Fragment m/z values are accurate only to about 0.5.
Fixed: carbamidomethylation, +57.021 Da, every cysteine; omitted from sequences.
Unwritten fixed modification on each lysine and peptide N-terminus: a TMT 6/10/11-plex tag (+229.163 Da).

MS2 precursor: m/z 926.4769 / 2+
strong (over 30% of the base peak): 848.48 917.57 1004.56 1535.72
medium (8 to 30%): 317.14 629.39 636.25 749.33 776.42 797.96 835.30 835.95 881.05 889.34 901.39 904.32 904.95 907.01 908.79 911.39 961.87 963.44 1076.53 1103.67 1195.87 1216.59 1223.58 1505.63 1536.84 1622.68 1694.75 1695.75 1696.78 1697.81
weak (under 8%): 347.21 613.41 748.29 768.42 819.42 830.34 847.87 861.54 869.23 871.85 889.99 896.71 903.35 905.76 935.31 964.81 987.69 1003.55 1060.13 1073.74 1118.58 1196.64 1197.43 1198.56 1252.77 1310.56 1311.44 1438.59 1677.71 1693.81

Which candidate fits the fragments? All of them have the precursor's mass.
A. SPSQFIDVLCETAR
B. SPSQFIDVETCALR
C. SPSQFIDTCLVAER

A (SPSQFIDVLCETAR).

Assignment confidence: near certain
Assignments: {"y7": 848.48, "b7": 1004.56, "y13": 1535.72, "precursor-H2O++": 917.57, "b5": 776.42, "y8": 963.44, "b8": 1103.67, "y10": 1223.58, "b1": 317.14, "b9": 1216.59, "y9": 1076.53, "y6": 749.33, "b4": 629.39, "b6": 889.34, "b11": 1505.63, "y5": 636.25, "y13 13C": 1536.84, "a6": 861.54, "y12": 1438.59, "b13": 1677.71, "y3": 347.21, "y13++": 768.42, "y7-H2O": 830.34, "a5": 748.29}